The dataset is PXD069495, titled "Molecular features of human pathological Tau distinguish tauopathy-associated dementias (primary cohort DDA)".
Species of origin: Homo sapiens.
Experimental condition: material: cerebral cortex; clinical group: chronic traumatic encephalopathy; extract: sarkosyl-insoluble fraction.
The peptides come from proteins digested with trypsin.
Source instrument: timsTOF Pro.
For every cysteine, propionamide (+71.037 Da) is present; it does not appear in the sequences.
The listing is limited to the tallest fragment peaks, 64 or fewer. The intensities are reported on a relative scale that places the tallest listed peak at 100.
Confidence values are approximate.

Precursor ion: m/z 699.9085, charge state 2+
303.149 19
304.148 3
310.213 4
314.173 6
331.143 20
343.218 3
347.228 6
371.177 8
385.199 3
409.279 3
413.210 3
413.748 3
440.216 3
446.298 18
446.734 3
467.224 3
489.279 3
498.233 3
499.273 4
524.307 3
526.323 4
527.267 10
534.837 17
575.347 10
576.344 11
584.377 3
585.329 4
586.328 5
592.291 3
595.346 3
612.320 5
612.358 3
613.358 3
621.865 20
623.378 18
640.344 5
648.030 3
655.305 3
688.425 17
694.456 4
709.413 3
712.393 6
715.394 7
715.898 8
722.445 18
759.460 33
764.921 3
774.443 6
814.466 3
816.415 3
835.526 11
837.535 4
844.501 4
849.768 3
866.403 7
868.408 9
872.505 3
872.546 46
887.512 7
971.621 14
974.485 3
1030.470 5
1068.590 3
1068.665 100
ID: VGCPVLALEVLSK
Conf.: high, 99%
PTMs: only the fixed ones | Chemical formula: C63H111N15O18S | Theoretical neutral mass: 1397.7952 Da | Mass error: +5.2 ppm | Protein's organism: Homo sapiens | Order not fixed by the main ion series: V1-G2, L11-K13
Explained peaks: 347.228 = y3, 446.298 = y4, 575.347 = y5, 688.425 = y6, 759.460 = y7, 872.546 = y8, 971.621 = y9, 1068.665 = y10, 534.837 = y10++, 621.865 = y11++, 331.143 = b3, 527.267 = b5, 640.344 = b6, 526.323 = y10-NH3++, 303.149 = a3, 499.273 = a5, 612.358 = a6, 310.213 = PVL internal, 314.173 = ALE internal, 371.177 = CPV internal, 623.378 = PVLALE internal